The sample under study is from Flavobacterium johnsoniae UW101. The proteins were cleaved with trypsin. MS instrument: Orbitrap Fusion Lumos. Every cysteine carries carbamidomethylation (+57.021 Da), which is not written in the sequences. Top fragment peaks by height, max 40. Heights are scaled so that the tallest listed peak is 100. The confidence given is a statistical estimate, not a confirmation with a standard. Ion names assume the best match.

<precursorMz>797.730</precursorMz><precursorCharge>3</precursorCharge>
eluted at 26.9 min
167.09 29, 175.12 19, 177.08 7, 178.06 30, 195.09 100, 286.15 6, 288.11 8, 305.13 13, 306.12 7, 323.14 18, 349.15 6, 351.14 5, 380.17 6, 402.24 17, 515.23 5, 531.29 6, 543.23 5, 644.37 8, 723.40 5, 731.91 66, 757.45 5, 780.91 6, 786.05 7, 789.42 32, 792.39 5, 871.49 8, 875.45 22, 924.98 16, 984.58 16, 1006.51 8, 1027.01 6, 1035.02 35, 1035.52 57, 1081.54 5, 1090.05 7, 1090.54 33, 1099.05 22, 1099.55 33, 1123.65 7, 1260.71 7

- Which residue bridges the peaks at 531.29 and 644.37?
  The gap comes to 113.08. The residue that fits is leucine or isoleucine (L/I), residue mass 113.08.

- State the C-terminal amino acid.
  It is arginine (R).

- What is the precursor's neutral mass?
  Neutral mass = 3 × (m/z − 1.00728) = 2390.168 Da.

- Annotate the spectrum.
  175.12: y_1
402.24: y_3
531.29: y_4
644.37: y_5
757.45: y_6
871.49: y_7
984.58: y_8
731.91: y_12(2+)
789.42: y_13(2+)
875.45: y_15(2+)
924.98: y_16(2+)
1006.51: y_17(2+)
1035.02: y_18(2+)
1099.05: y_19(2+)
195.09: b_2
323.14: b_3
380.17: b_4
543.23: b_5
286.15: y_2-NH3
1123.65: y_9-NH3
1260.71: y_10-NH3
723.40: y_12-NH3(2+)
780.91: y_13-NH3(2+)
1090.05: y_19-H2O(2+)
1090.54: y_19-NH3(2+)
177.08: b_2-H2O
305.13: b_3-H2O
306.12: b_3-NH3
167.09: a_2
515.23: a_5
349.15: internal QGY
1035.52: y_18(2+)+i
1099.55: y_19(2+)+i

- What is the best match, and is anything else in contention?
  GHQGYVGDDGQHRLNILEVQR [confident]

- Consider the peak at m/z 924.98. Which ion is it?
  The identity of the m/z 924.98 peak is y_16(2+): the last 16 residues (VGDDGQHRLNILEVQR), charge 2+.

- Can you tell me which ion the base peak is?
  The peak at m/z 195.09 belongs to b_2, i.e. the first 2 residues (GH), charge 1+.

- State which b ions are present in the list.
  b2, b3, b4 and b5.

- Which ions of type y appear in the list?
  y1, y3, y4, y5, y6, y7, y8, y12, y13, y15, y16, y17, y18 and y19.